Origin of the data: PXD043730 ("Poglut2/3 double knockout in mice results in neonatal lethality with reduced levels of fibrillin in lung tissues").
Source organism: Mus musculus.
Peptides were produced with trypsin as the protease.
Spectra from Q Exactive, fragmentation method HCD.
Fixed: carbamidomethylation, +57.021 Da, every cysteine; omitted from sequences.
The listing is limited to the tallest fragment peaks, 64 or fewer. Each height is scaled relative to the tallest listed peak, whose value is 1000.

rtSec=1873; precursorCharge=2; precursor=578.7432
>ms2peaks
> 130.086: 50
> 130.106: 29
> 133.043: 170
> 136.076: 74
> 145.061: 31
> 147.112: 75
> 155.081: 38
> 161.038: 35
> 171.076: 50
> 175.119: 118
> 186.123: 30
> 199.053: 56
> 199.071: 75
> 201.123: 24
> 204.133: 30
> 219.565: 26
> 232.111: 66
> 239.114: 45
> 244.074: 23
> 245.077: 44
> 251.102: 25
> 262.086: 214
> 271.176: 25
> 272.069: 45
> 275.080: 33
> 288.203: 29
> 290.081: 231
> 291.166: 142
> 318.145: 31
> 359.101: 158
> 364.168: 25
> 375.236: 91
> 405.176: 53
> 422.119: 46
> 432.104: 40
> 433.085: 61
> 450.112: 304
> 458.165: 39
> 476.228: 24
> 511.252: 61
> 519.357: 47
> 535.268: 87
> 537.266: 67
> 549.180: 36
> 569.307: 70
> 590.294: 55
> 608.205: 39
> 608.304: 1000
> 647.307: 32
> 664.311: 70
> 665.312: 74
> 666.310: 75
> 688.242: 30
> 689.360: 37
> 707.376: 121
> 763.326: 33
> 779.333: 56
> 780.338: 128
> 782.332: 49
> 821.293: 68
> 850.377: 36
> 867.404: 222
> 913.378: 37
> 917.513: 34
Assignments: 130.086 -> y1-NH3 | 133.043 -> a1 | 136.076 -> Y immonium | 145.061 -> internal SG | 147.112 -> y1 | 155.081 -> internal PG | 186.123 -> y2-H2O | 204.133 -> y2 | 251.102 -> internal YS | 262.086 -> a2 | 272.069 -> b2-H2O | 290.081 -> b2 | 291.166 -> y3 | 318.145 -> internal PGY | 405.176 -> internal PGYS | 422.119 -> a3 | 432.104 -> b3-H2O | 450.112 -> b3 | 511.252 -> y5 | 549.180 -> b4 | 590.294 -> y6-H2O | 608.304 -> y6 | 689.360 -> y7-H2O | 707.376 -> y7 | 850.377 -> y8-NH3 | 867.404 -> y8
ID: CECVPGYSGK
Probability correct: 99%
Mods: only the fixed ones
Formula: C47H73N13O17S2
Calculated mass: 1155.4689 Da
Error: +2.6 ppm
Share of listed intensity explained: 61%
Backbone bonds with an ion: 7 of 9
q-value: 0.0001
Protein: Slit homolog 3 protein (Slit3, Q9WVB4)
Residues: 1060-1069
Taxon: Mus musculus
Observed mass: 1155.472 Da
Residues whose order the peaks leave open: C1-E2, G6-Y7